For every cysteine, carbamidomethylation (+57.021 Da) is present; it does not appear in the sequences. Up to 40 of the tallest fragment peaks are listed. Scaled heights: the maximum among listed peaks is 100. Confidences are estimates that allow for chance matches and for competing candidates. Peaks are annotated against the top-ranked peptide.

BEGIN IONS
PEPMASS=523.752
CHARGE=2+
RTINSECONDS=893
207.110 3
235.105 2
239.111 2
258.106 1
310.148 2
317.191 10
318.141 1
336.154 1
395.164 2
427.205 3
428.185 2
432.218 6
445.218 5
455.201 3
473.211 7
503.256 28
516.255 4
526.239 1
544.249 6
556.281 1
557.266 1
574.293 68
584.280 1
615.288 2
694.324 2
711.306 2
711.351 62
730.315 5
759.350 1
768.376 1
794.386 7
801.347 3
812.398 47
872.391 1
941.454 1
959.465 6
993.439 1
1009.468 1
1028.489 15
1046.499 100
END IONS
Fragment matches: 317.191: y_3; 432.218: y_4; 503.256: y_5; 574.293: y_6; 711.351: y_7; 812.398: y_8; 959.465: y_9; 235.105: b_2; 336.154: b_3; 473.211: b_4; 544.249: b_5; 615.288: b_6; 730.315: b_7; 801.347: b_8; 872.391: b_9; 556.281: y_6-H2O; 557.266: y_6-NH3; 694.324: y_7-NH3; 794.386: y_8-H2O; 941.454: y_9-H2O; 318.141: b_3-H2O; 455.201: b_4-H2O; 526.239: b_5-H2O; 207.110: a_2; 445.218: a_4; 516.255: a_5; 1046.499: parent; 239.111: internal TH; 258.106: internal AAD; 310.148: internal THA; 395.164: internal HAAD
Sequence: SFTHAADAAR - almost certain
Mods: none
Monoisotopic mass: 1045.4941 Da
Intensity explained: 94%
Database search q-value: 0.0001
From protein: DUF883 domain-containing protein (CCNA_03674, A0A0H3CC69)
Taxon: Caulobacter vibrioides

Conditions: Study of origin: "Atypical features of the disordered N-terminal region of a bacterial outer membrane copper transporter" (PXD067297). The origin of the sample is Caulobacter vibrioides NA1000. Sample details: strain: NA1000; medium: PYE. Proteolysis was carried out with trypsin. Acquired on timsTOF Pro.